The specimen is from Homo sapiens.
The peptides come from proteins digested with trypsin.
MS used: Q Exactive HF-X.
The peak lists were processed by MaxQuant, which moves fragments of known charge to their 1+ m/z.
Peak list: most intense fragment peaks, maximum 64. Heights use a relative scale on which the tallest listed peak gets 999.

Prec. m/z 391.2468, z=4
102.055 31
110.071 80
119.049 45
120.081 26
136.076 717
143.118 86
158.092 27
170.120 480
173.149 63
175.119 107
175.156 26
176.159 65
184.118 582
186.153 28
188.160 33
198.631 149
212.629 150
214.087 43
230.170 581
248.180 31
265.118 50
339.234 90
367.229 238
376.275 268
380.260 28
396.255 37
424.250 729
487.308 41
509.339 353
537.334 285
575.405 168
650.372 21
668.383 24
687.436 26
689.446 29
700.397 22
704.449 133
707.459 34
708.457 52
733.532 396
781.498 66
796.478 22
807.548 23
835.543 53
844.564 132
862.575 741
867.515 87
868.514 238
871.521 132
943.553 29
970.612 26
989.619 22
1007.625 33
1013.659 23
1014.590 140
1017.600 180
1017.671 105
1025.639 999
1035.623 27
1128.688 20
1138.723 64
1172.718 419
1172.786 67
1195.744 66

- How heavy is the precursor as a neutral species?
  Taking the proton mass 1.00728 off the m/z and then multiplying by 4 gives 1560.958 Da.

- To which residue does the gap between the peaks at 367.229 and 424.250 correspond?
  A difference of 57.021 is observed; it matches glycine (G), residue mass 57.021.

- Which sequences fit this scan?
  1. [TMT6plex]-HGLYEK[TMT6plex]K[TMT6plex]: 99%

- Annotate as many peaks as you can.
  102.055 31 imm(E)
110.071 80 imm(H)
119.049 45 none
120.081 26 none
136.076 717 imm(Y)
143.118 86 none
158.092 27 none
170.120 480 none
173.149 63 none
175.119 107 none
175.156 26 none
176.159 65 none
184.118 582 b1++
186.153 28 none
188.160 33 none
198.631 149 none
212.629 150 b2++
214.087 43 none
230.170 581 whole tag
248.180 31 none
265.118 50 none
339.234 90 a1
367.229 238 b1
376.275 268 y1
380.260 28 none
396.255 37 a2
424.250 729 b2
487.308 41 internal EK[TMT6plex]
509.339 353 a3
537.334 285 b3
575.405 168 none
650.372 21 internal YEK[TMT6plex]
668.383 24 none
687.436 26 none
689.446 29 none
700.397 22 b4
704.449 133 none
707.459 34 none
708.457 52 none
733.532 396 y2
781.498 66 none
796.478 22 none
807.548 23 none
835.543 53 none
844.564 132 y3-H2O
862.575 741 y3
867.515 87 none
868.514 238 none
871.521 132 none
943.553 29 none
970.612 26 none
989.619 22 none
1007.625 33 y4-H2O
1013.659 23 none
1014.590 140 none
1017.600 180 none
1017.671 105 none
1025.639 999 y4
1035.623 27 none
1128.688 20 none
1138.723 64 y5
1172.718 419 none
1172.786 67 none
1195.744 66 y6

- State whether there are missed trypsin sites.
  Missed cleavage count: 1; located after K6.

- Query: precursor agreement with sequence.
  The calculated m/z comes out at 391.2472, for an error of -1.0 ppm.